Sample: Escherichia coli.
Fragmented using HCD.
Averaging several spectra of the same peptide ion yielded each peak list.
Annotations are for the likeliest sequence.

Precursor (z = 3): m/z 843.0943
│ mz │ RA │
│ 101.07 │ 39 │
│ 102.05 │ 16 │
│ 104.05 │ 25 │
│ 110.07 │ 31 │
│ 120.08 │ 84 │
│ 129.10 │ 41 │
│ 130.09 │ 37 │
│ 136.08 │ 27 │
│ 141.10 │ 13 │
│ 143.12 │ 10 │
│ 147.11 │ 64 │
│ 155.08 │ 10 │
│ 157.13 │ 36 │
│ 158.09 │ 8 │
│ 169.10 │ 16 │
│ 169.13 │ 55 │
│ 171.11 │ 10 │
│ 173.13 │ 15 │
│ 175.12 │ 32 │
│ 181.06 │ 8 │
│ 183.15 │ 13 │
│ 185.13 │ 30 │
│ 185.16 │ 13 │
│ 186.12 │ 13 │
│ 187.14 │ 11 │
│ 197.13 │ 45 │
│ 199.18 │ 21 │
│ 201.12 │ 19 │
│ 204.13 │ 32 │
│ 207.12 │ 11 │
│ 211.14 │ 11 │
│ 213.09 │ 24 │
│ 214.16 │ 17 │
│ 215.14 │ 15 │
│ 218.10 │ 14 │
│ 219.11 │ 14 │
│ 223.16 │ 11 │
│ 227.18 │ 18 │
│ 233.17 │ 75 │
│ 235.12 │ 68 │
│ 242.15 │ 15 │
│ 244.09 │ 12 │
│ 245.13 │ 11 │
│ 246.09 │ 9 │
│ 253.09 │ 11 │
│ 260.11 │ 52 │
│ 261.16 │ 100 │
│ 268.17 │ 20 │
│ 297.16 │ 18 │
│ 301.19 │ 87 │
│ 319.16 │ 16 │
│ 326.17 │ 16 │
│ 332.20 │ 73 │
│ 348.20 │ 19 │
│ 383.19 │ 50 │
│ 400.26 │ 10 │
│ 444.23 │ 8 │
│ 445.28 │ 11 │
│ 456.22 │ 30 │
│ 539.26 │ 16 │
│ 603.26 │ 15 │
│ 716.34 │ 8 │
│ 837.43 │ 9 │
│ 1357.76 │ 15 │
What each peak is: 147.11 is y(1); 204.13 is y(2); 319.16 is y(3); 456.22 is y(4); 603.26 is y(5); 716.34 is y(6); 261.16 is b(2); 332.20 is b(3); 445.28 is b(4); 129.10 is y(1)-H2O; 130.09 is y(1)-NH3; 186.12 is y(2)-H2O; 539.26 is y(5)-CH4SO; 233.17 is a(2); 837.43 is prec-NH3^3; 268.17 is internal PVA; 383.19 is internal PVAD; 444.23 is internal AIMQ; 101.07 is imm. Q; 104.05 is imm. M; 110.07 is imm. H; 120.08 is imm. F
Best hit: LFAIMQLPVADINAQN(deam)AIM(ox)HDGK
Confidence: 0.45
Next best: LFAIMQLPVADIN(deam)AQNAIM(ox)HDGK (prob. 0.45)
Protein match: Glycine betaine/proline betaine-binding periplasmic protein (proX, P0AFM2); Position in protein: 275-297